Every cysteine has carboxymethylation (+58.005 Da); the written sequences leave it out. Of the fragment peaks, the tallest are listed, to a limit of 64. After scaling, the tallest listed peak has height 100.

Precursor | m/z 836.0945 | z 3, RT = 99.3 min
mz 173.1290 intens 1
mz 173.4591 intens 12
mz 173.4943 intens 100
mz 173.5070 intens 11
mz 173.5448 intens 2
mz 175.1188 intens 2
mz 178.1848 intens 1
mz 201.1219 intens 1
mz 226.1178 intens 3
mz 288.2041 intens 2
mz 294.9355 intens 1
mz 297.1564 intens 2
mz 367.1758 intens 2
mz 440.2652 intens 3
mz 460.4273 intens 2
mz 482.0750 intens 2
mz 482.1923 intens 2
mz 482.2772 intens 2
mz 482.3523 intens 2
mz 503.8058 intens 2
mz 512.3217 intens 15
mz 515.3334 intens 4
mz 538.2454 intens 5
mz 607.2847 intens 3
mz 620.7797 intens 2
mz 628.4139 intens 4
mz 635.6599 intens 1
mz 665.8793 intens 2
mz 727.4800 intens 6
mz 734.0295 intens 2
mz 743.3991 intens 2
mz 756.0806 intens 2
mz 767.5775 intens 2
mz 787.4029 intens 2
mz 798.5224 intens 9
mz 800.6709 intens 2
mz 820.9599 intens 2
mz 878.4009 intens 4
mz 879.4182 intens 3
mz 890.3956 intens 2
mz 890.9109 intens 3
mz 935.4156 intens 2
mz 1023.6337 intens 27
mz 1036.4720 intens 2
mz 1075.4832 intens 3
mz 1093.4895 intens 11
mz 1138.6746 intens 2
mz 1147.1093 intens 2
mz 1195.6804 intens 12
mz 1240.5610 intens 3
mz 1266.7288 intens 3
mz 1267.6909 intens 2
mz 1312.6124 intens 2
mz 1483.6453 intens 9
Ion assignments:
y1 +R	175.12
y2 +I	288.20
y4 +QV	515.33
y5 +L	628.41
y6 +V	727.48
y7 +A	798.52
y9 +PQ	1023.63
y9^2	512.32
y10 +D	1138.67
y11 +G	1195.68
y12 +A	1266.73
b4	367.18
b9	878.40
b10 +G	935.42
b11 +T	1036.47
b12 +G	1093.49
b13 +F	1240.56
b13^2	620.78
b16 +AGD	1483.65
b19^2 +PQA	890.40
y9-17^2	503.81
b12-18	1075.48
b12-18^2	538.25
PQ internal	226.12
PQA internal	297.16
Likeliest peptide: AGTHPDALDGTGFAGDPQAVLQVIR - secure
Chemical formula: C109H172N32O36 | Precursor error: +0.2 ppm | Neutral mass: 2505.262 Da

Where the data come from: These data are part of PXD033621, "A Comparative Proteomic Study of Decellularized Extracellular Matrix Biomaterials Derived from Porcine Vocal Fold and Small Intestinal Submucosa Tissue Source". Sample species: Sus scrofa. Sample details: material: vocal fold; treatment: decellularized. The digesting enzyme was trypsin. Tandem mass spectra were obtained on Orbitrap Fusion.